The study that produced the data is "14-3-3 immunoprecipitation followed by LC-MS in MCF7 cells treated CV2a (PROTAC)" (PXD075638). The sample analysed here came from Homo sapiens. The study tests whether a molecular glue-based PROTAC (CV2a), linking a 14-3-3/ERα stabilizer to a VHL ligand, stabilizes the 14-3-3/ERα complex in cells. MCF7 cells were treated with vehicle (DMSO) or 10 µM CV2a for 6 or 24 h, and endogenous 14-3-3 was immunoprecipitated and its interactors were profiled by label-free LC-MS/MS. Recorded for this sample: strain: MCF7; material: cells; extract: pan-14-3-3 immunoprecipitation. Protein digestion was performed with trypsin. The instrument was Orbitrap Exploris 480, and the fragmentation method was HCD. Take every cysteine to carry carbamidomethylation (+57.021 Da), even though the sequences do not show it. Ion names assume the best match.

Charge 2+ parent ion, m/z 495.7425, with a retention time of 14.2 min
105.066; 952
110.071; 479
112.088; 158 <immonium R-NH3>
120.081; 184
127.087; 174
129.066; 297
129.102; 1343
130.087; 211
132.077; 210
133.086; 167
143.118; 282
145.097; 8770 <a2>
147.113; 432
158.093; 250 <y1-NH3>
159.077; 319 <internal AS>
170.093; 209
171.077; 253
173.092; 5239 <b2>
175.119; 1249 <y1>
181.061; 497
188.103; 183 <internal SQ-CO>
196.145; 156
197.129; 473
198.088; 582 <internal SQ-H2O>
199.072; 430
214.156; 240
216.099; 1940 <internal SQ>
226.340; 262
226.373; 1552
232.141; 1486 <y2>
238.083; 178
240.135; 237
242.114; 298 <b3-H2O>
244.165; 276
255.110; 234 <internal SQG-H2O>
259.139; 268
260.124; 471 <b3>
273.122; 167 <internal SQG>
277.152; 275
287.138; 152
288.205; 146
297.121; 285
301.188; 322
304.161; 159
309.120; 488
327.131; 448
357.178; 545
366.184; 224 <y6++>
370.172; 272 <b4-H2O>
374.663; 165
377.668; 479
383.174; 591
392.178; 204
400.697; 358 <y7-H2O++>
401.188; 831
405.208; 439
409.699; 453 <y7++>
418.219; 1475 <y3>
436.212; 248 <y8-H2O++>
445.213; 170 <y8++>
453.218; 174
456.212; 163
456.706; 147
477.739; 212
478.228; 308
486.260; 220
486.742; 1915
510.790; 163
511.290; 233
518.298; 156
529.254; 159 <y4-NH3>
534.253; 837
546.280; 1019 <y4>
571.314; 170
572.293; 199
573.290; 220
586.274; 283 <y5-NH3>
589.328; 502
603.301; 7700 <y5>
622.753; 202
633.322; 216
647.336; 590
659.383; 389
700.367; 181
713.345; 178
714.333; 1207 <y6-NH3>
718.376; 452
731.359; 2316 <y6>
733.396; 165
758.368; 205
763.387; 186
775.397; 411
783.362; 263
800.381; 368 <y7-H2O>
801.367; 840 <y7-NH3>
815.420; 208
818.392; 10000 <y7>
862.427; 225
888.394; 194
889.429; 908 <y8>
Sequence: TASQGQWGR
Est. probability: 0.99
Alternatives: none in contention
PTMs: none | Monoisotopic mass: 989.4679 Da | Precursor error: +2.6 ppm | Share of listed intensity explained: 66% | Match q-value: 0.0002 | Protein's organism: Homo sapiens